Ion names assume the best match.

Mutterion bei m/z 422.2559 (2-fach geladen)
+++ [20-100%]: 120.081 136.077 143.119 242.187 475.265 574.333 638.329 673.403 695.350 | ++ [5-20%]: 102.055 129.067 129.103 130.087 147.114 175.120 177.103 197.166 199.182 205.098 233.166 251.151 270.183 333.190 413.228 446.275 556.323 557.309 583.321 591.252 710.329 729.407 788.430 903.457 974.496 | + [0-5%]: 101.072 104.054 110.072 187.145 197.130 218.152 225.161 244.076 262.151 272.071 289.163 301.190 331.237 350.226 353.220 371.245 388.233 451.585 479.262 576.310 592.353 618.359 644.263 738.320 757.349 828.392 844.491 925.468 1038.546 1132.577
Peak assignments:
y1 +R: 175.120
y2 +S: 262.151
y3 +A: 333.190
y4 +I: 446.275
y5 +Q: 574.333
y6 +V: 673.403
b2 +(cam)-LV: 270.183
y5-H2O: 556.323
y5-NH3: 557.309
a1: 143.119
a2: 242.187
immonium Q: 101.072
Best candidate: (cam)-LVQIASR (likely)

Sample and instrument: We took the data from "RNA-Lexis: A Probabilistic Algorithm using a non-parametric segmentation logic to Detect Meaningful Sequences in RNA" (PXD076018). The specimen is from Homo sapiens. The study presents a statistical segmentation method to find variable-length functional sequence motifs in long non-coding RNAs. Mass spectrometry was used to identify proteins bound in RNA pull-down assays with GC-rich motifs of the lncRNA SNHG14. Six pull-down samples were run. Digestion was done with trypsin. The spectra were recorded on Orbitrap Exploris 480. Peaks come from MaxQuant's processed lists, in which most multiply charged fragments are given as 1+.